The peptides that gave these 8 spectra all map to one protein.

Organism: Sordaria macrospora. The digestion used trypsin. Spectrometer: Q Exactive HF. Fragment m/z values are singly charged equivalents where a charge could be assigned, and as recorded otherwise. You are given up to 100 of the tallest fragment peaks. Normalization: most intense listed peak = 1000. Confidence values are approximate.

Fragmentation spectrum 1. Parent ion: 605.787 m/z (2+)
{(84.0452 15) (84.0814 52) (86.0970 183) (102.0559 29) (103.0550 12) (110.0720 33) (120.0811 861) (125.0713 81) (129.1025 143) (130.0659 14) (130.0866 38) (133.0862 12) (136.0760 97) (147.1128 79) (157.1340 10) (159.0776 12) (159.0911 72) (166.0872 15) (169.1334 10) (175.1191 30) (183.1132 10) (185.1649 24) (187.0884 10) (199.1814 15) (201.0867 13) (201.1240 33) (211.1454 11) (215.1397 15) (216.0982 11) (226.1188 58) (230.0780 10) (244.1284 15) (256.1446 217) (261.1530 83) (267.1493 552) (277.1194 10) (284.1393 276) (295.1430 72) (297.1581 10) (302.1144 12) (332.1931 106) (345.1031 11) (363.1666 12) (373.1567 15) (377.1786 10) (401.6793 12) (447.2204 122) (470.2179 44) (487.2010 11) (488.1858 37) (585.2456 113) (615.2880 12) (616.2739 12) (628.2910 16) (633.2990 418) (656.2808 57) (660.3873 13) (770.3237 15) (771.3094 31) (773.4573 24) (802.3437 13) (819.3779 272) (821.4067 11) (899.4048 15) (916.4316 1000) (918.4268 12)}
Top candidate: FFPWWDANK (prob. 99%)
Assigned peaks: imm(K-NH3) at 84.0814, imm(F) at 120.0811, y1-H2O at 129.1025, y1-NH3 at 130.0866, y1 at 147.1128, imm(W) at 159.0911, y2-NH3 at 244.1284, internal PW-CO at 256.1446, y2 at 261.1530, a2 at 267.1493, internal PW at 284.1393, b2 at 295.1430, internal WD at 302.1144, y3 at 332.1931, y6-NH3++ at 401.6793, y4 at 447.2204, internal PWW at 470.2179, internal PWWD at 585.2456, y5-H2O at 615.2880, y5-NH3 at 616.2739, y5 at 633.2990, internal PWWDA at 656.2808, internal PWWDAN at 770.3237, y6 at 819.3779, y7-NH3 at 899.4048, y7 at 916.4316

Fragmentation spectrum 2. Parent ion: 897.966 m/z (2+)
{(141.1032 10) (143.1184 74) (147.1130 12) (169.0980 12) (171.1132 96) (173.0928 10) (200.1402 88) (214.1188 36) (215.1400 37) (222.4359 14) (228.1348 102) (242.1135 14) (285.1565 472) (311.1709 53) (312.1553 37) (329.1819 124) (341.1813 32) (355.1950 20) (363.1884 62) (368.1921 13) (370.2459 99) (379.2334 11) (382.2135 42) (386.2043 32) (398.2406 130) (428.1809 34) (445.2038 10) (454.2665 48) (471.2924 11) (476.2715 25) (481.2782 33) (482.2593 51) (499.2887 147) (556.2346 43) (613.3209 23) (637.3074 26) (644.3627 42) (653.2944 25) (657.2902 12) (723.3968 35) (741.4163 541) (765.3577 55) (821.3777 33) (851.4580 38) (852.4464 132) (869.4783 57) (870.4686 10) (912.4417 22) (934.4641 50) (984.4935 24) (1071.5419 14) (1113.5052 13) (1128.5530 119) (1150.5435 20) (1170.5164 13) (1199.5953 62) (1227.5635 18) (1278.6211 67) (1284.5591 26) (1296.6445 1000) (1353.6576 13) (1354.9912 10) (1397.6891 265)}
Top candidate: AVNITPAGSDQPPALSEK (prob. 99%)
Assigned peaks: internal PA-CO at 141.1032, a2 at 143.1184, y1 at 147.1130, internal PA at 169.0980, b2 at 171.1132, internal NI-CO at 200.1402, internal VN at 214.1188, internal IT at 215.1400, internal NI at 228.1348, b3 at 285.1565, internal NIT-H2O at 311.1709, internal NIT at 329.1819, y3 at 363.1884, a4 at 370.2459, internal PPAL at 379.2334, b4 at 398.2406, internal SDQP at 428.1809, a5 at 471.2924, y4 at 476.2715, b5-H2O at 481.2782, b5-NH3 at 482.2593, b5 at 499.2887, internal PAGSDQ at 556.2346, y6 at 644.3627, y7 at 741.4163, y8-H2O at 851.4580, y8-NH3 at 852.4464, y8 at 869.4783, y9 at 984.4935, y10 at 1071.5419, y11 at 1128.5530, y12 at 1199.5953, y13 at 1296.6445, y14 at 1397.6891

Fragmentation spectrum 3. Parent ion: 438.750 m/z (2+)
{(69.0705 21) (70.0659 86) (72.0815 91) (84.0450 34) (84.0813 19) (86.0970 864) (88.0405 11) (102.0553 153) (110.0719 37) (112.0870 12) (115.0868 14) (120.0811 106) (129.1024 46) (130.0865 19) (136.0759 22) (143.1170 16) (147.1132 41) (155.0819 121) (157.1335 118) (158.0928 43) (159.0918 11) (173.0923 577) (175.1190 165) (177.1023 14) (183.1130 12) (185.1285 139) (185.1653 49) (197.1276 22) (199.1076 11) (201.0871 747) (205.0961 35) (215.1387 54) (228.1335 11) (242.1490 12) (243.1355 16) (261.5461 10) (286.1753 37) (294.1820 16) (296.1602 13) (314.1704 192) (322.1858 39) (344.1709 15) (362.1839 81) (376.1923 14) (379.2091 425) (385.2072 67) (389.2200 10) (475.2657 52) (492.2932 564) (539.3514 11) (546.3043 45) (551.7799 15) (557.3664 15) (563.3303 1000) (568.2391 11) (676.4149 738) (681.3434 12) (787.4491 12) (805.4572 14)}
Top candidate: AEIAIGFR (prob. 99%)
Assigned peaks: imm(E-H2O) at 84.0450, imm(L/I) at 86.0970, imm(E) at 102.0553, imm(R-NH3) at 112.0870, imm(F) at 120.0811, internal IA-CO at 157.1335, y1-NH3 at 158.0928, a2 at 173.0923, y1 at 175.1190, internal GF-CO at 177.1023, internal IA at 185.1285, b2 at 201.0871, internal GF at 205.0961, internal EI-CO at 215.1387, internal AIG at 242.1490, internal EI at 243.1355, a3 at 286.1753, b3-H2O at 296.1602, b3 at 314.1704, y2 at 322.1858, y3-NH3 at 362.1839, y3 at 379.2091, b4 at 385.2072, internal AIGF at 389.2200, y4-NH3 at 475.2657, y4 at 492.2932, y5-NH3 at 546.3043, y5 at 563.3303, y6 at 676.4149, y7-H2O at 787.4491, y7 at 805.4572

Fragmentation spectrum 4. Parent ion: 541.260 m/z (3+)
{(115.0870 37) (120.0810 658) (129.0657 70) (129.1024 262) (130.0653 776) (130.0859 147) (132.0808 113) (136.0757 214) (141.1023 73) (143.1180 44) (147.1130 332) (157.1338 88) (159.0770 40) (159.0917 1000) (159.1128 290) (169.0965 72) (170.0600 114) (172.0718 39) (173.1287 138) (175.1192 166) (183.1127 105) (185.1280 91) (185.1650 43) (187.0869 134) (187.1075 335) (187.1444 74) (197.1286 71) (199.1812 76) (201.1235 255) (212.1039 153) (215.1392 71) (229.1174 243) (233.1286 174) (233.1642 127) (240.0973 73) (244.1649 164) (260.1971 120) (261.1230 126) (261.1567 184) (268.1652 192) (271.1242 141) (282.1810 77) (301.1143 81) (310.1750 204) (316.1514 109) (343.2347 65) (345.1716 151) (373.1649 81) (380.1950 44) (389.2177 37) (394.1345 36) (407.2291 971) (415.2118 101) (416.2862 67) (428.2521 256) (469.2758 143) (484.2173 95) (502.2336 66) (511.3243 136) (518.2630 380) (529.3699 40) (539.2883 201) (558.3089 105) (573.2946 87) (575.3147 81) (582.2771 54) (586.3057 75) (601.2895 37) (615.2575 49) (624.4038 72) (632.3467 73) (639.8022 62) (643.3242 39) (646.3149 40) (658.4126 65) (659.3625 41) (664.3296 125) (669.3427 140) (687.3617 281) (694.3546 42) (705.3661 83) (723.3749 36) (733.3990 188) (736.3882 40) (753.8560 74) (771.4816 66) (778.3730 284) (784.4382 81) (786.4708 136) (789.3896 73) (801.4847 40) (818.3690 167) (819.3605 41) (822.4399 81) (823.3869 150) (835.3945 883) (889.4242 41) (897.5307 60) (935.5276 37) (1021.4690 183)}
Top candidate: VSVEWWGNEQPYK (prob. 99%)
Assigned peaks: y1-H2O at 129.1024, y1-NH3 at 130.0859, imm(Y) at 136.0757, y1 at 147.1130, imm(W) at 159.0917, a2 at 159.1128, b2-H2O at 169.0965, b2 at 187.1075, b3-H2O at 268.1652, internal GNE at 301.1143, y2 at 310.1750, internal SVE at 316.1514, y3-H2O at 389.2177, y3 at 407.2291, y8-H2O++ at 502.2336, y4-NH3 at 518.2630, y5-H2O at 646.3149, y5 at 664.3296, y6 at 778.3730, y7-NH3 at 818.3690, y7 at 835.3945, y8 at 1021.4690

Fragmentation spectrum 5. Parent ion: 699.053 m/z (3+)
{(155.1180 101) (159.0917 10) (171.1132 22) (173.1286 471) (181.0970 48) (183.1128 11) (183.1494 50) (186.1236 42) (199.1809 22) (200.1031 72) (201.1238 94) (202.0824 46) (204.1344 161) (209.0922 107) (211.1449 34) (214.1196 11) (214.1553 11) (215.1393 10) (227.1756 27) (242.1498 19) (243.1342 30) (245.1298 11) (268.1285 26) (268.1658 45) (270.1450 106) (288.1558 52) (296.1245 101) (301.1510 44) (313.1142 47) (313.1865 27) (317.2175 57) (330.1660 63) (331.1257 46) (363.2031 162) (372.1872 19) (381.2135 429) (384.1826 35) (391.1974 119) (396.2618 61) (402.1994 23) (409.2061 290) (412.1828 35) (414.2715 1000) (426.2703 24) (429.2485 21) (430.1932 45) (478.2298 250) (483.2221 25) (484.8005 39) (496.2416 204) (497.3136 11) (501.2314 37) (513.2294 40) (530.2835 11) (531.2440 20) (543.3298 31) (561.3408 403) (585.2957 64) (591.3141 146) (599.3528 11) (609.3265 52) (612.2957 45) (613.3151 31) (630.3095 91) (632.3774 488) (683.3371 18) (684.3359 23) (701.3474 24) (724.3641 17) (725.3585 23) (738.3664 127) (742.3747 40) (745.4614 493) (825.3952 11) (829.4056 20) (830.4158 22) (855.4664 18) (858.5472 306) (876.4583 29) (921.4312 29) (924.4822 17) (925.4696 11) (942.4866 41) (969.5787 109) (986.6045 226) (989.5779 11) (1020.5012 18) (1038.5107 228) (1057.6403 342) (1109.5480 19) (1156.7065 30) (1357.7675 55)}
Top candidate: (-17.03)-QPSISIESNVAQLLAFPLGK (prob. 99%)
Assigned peaks: internal VA at 171.1132, internal SI-CO at 173.1286, a2 at 181.0970, internal SI-H2O at 183.1128, internal PL-CO at 183.1494, y2-H2O at 186.1236, internal LL-CO at 199.1809, internal AQ at 200.1031, internal SI at 201.1238, internal SN at 202.0824, y2 at 204.1344, b2 at 209.0922, internal PL at 211.1449, internal NV at 214.1196, internal QL-CO at 214.1553, internal IE-CO at 215.1393, internal LL at 227.1756, internal QL at 242.1498, internal IE at 243.1342, internal FP at 245.1298, a3 at 268.1285, internal PLG at 268.1658, internal SIS-H2O at 270.1450, internal SIS at 288.1558, b3 at 296.1245, internal SNV at 301.1510, internal ESN-H2O at 313.1142, internal AQL at 313.1865, y3 at 317.2175, internal SIE at 330.1660, internal ESN at 331.1257, internal SNVA at 372.1872, a4 at 381.2135, b4-H2O at 391.1974, y4-H2O at 396.2618, b4 at 409.2061, y4 at 414.2715, internal AQLL at 426.2703, internal LAFP at 429.2485, internal ESNV at 430.1932, b5-H2O at 478.2298, b5 at 496.2416, y5 at 561.3408, b6-H2O at 591.3141, b6 at 609.3265, y6 at 632.3774, b7 at 738.3664, y7 at 745.4614, b8 at 825.3952, y8 at 858.5472, b9-H2O at 921.4312, y9-NH3 at 969.5787, y9 at 986.6045, b10-H2O at 1020.5012, b10 at 1038.5107, y10 at 1057.6403, b11 at 1109.5480, y11 at 1156.7065

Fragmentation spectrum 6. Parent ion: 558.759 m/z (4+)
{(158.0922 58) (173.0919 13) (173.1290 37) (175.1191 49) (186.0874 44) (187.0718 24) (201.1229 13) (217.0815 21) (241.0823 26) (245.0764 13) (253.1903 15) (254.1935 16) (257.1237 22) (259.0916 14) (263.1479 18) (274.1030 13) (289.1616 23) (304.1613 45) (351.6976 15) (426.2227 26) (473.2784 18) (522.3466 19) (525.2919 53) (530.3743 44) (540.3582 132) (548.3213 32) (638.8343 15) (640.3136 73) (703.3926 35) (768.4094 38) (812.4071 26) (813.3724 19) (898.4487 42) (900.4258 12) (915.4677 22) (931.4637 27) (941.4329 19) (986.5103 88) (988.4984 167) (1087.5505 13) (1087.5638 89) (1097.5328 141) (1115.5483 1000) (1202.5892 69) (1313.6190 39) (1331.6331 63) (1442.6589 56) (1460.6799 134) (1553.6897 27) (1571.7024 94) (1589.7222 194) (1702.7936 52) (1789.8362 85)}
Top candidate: NAAGESLEEEDVGYKDVHNR (prob. 99%)
Assigned peaks: a2 at 158.0922, internal SL-CO at 173.1290, y1 at 175.1191, b2 at 186.0874, internal GE at 187.0718, internal SL at 201.1229, internal ES at 217.0815, internal EE-H2O at 241.0823, internal ED at 245.0764, b3 at 257.1237, internal EE at 259.0916, y4++ at 263.1479, internal GES at 274.1030, y2 at 289.1616, y3 at 426.2227, y4 at 525.2919, y5 at 640.3136, y6 at 768.4094, y7 at 931.4637, y8 at 988.4984, y9 at 1087.5638, y10 at 1202.5892, y11-H2O at 1313.6190, y11 at 1331.6331, y12-H2O at 1442.6589, y12 at 1460.6799, y13-H2O at 1571.7024, y13 at 1589.7222, y14 at 1702.7936, y15 at 1789.8362

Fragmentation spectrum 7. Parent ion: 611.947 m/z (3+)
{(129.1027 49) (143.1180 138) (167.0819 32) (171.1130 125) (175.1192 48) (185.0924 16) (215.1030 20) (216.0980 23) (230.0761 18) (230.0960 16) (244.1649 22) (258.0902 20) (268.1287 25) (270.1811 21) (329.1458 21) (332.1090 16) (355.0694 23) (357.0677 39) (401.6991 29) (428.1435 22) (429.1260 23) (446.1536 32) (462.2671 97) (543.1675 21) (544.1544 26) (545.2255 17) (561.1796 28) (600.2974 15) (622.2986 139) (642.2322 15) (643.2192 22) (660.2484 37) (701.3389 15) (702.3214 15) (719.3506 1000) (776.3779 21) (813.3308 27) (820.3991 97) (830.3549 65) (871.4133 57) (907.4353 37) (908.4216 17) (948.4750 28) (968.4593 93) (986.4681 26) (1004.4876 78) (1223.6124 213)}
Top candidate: AVVDNTDDPSTPC(+57.02)STVR (prob. 99%)
Assigned peaks: a2 at 143.1180, internal PS-H2O at 167.0819, b2 at 171.1130, y1 at 175.1192, internal PS at 185.0924, internal VD at 215.1030, internal NT at 216.0980, internal DN at 230.0761, internal PC(+57.02)-CO at 230.0960, internal PC(+57.02) at 258.0902, b3 at 270.1811, internal VDN at 329.1458, internal TDD at 332.1090, y7-H2O++ at 401.6991, internal DNTD at 446.1536, y4 at 462.2671, b6 at 600.2974, y5 at 622.2986, y6-H2O at 701.3389, y6-NH3 at 702.3214, y6 at 719.3506, b8-NH3 at 813.3308, y7 at 820.3991, b8 at 830.3549, y8 at 907.4353, y9-H2O at 986.4681, y9 at 1004.4876

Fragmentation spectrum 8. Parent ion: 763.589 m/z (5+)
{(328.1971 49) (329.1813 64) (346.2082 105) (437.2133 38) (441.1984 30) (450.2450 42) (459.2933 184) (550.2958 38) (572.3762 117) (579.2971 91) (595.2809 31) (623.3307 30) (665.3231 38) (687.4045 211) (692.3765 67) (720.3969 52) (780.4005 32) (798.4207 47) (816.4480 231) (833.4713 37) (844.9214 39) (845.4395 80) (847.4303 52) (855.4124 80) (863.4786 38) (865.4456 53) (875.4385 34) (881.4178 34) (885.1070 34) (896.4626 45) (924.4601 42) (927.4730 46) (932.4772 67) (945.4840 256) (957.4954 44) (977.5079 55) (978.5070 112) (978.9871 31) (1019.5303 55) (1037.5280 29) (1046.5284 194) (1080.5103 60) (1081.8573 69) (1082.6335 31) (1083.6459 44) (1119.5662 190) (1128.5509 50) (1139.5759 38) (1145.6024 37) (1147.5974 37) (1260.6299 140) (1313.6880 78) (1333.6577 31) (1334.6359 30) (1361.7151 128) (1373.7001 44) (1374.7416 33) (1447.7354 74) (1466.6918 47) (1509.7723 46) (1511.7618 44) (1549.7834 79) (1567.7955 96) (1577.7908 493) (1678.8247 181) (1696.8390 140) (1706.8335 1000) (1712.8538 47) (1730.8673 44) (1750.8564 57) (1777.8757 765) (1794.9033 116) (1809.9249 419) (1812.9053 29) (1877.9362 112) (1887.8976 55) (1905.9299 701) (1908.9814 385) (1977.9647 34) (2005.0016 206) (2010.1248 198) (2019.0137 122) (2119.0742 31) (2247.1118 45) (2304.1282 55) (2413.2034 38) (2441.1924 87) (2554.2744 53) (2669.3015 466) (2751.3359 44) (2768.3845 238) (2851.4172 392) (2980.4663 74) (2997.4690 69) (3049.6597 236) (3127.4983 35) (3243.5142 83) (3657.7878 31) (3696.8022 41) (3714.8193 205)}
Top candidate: VGGVHEIGLDRIDSEEAQVIEGHLDVTEEDLLQAK (prob. 99%)
Assigned peaks: y3-H2O at 328.1971, y3-NH3 at 329.1813, y3 at 346.2082, internal HEIG at 437.2133, b5 at 450.2450, y4 at 459.2933, y5 at 572.3762, b6 at 579.2971, y6 at 687.4045, b7 at 692.3765, b15-H2O++ at 780.4005, y7-H2O at 798.4207, y7 at 816.4480, b16-H2O++ at 844.9214, y16-H2O++ at 896.4626, y8-H2O at 927.4730, y8 at 945.4840, b10 at 977.5079, y9 at 1046.5284, y10 at 1145.6024, y11 at 1260.6299, b13 at 1361.7151, y12 at 1373.7001, y14-H2O at 1549.7834, y14 at 1567.7955, b15 at 1577.7908, y15-H2O at 1678.8247, y15 at 1696.8390, b16 at 1706.8335, b17 at 1777.8757, y16 at 1809.9249, a18 at 1877.9362, b18-H2O at 1887.8976, b18 at 1905.9299, y17 at 1908.9814, b19 at 2005.0016, y18-H2O at 2019.0137, b21 at 2247.1118, b22 at 2304.1282, a23 at 2413.2034, b23 at 2441.1924, b24 at 2554.2744, b25 at 2669.3015, b26-NH3 at 2751.3359, b26 at 2768.3845, b27-H2O at 2851.4172, b28-H2O at 2980.4663, b29 at 3127.4983, y33 at 3657.7878, y34-H2O at 3696.8022, y34 at 3714.8193

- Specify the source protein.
  OPT oligopeptide transporter (SMACR_03063, A0A8S8ZU29).

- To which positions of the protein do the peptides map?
  AVNITPAGSDQPPALSEK (9-26), VGGVHEIGLDRIDSEEAQVIEGHLDVTEEDLLQAK (31-65), AVVDNTDDPSTPCSTVR (143-159), QPSISIESNVAQLLAFPLGK (182-201), AEIAIGFR (510-517), NAAGESLEEEDVGYKDVHNR (532-551), VSVEWWGNEQPYK (844-856), FFPWWDANK (874-882).

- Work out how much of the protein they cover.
  16% (140 of 886 residues).